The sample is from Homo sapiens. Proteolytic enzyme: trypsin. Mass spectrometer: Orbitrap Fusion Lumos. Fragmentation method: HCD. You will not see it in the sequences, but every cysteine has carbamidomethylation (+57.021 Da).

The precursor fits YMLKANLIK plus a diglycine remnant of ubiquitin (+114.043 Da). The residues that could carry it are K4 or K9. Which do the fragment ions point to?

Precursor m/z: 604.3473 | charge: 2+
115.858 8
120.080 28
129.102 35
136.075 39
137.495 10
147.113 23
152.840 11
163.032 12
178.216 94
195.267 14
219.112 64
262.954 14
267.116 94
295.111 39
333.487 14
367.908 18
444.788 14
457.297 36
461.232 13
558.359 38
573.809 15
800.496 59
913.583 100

Modified at K4: YMLK(gg)ANLIK. There is a fit between y(1) at 147.113 and y(5) at 558.359 and K4, and none between y(1) at 147.113 and y(5) at 558.359 and K9.

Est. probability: 99%
Marked peaks: 129.102 y(1)-H2O, 136.075 Imm-Y, 147.113 y(1), 267.116 a(2), 295.111 b(2), 457.297 y(7)²⁺, 558.359 y(5), 800.496 y(6), 913.583 y(7)